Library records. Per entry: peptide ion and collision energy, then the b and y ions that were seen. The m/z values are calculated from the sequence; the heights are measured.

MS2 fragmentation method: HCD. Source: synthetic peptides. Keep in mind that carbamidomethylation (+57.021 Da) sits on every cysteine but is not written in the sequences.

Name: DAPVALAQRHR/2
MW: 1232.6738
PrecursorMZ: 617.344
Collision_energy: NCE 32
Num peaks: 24
175.119 25 y(1)
187.071 1 b(2)
284.124 5 b(3)
312.178 7 y(2)
334.191 1 y(5)^2
383.193 3 b(4)
390.733 1 y(6)^2
426.252 2 y(7)^2
454.230 4 b(5)
468.279 1 y(3)
475.786 1 y(8)^2
524.312 22 y(9)^2
559.831 100 y(10)^2
567.314 2 b(6)
596.338 2 y(4)
638.351 1 b(7)
667.375 2 y(5)
766.409 1 b(8)
780.459 2 y(6)
851.496 2 y(7)
922.510 3 b(9)
950.564 1 y(8)
1047.617 1 y(9)
1059.569 7 b(10)

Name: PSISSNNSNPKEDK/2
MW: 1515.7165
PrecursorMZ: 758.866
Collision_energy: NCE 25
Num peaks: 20
147.113 15 y(1)
185.092 31 b(2)
262.140 27 y(2)
298.176 27 b(3)
385.208 26 b(4)
391.182 23 y(3)
616.330 67 y(5)
666.823 72 y(12)^2
685.813 41 b(13)^2
710.339 45 y(13)^2
730.373 13 y(6)
817.405 19 y(7)
901.401 27 b(9)
931.448 15 y(8)
1045.491 25 y(9)
1126.549 22 b(11)
1132.523 42 y(10)
1219.555 100 y(11)
1255.591 13 b(12)
1332.639 20 y(12)

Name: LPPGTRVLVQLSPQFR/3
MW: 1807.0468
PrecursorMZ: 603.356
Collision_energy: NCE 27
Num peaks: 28
175.119 1 y(1)
211.144 13 b(2)
274.153 1 y(4)^2
308.197 1 b(3)
317.669 1 y(5)^2
361.221 1 b(7)^2
374.211 1 y(6)^2
417.763 1 b(8)^2
438.240 1 y(7)^2
467.298 1 b(9)^2
487.775 1 y(8)^2
531.327 2 b(10)^2
547.299 3 y(4)
587.869 1 b(11)^2
631.385 1 b(12)^2
634.331 3 y(5)
671.901 1 y(11)^2
721.436 1 b(7)
722.425 1 y(12)^2
747.415 2 y(6)
750.936 3 y(13)^2
799.462 100 y(14)^2
834.520 1 b(8)
847.989 4 y(15)^2
875.473 1 y(7)
933.588 1 b(9)
974.542 1 y(8)
1061.647 1 b(10)

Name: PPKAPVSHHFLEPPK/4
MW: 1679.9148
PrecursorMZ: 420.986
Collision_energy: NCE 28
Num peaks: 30
147.113 26 y(1)
171.113 8 y(3)^2
195.113 8 b(2)
244.166 29 y(2)
246.152 21 b(5)^2
295.687 13 b(6)^2
317.843 9 b(9)^3
323.208 17 b(3)
341.218 100 y(3)
365.710 10 y(6)^2
366.866 13 b(10)^3
394.245 17 b(4)
404.561 9 b(11)^3
407.732 20 b(8)^2
434.240 22 y(7)^2
447.575 44 b(12)^3
470.261 9 y(4)
476.262 52 b(9)^2
479.926 24 b(13)^3
502.769 11 y(8)^2
528.628 62 y(14)^3
546.285 43 y(9)^2
549.796 38 b(10)^2
595.819 11 y(10)^2
606.338 18 b(11)^2
644.346 18 y(11)^2
670.859 33 b(12)^2
679.864 31 y(12)^2
730.413 17 y(6)
867.472 14 y(7)